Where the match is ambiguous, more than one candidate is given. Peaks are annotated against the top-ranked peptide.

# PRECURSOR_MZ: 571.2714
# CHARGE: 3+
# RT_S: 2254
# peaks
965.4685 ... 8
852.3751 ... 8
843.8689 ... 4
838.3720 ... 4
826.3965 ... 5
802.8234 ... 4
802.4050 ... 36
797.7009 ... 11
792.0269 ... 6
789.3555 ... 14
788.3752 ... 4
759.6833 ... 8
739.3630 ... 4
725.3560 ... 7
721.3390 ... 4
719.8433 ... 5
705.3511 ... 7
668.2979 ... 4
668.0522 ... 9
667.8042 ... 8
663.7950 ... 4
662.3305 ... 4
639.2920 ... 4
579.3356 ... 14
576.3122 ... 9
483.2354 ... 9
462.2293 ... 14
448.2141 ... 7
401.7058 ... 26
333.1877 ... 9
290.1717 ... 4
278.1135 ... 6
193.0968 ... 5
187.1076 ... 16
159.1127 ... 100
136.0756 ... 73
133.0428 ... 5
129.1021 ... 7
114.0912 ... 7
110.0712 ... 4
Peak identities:
mz,ion
579.3356,y5+
290.1717,y5++
739.3630,y6+
826.3965,y7+
462.2293,y8++
789.3555,b7+
667.8042,y12-NH3++
725.3560,b7-CH4SO+
110.0712,imm(H)
133.0428,imm(C(cam))
Rank 1: RGM(ox)AIEDPSC(cam)PHGIR
Chance of being right: 0.90
PTMs: oxidation on M3 and carbamidomethylation on C10
Theoretical neutral mass: 1710.7930 Da
Error: -0.4 ppm
Backbone bonds with an ion: 4 of 14
Precursor neutral mass: 1710.792 Da
Order not fixed by the main ion series: R1-D7, P11-R15
Probably mixed in: SVGGYNDDTNKQHDTTGVYPEKDTGR, charge 5, m/z 571.66; its peaks: b2+ 187.1076, y3+ 333.1877, y4+ 448.2141, y5+ 576.3122, y6+ 705.3511, y7+ 802.4050, y8+ 965.4685

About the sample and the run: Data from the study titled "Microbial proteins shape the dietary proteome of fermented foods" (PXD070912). Sample details: material: tempeh; extract: SDS lysate, S-Trap tryptic peptides. The protease here was trypsin. Acquisition details: instrument Orbitrap Exploris 480, fragmentation HCD.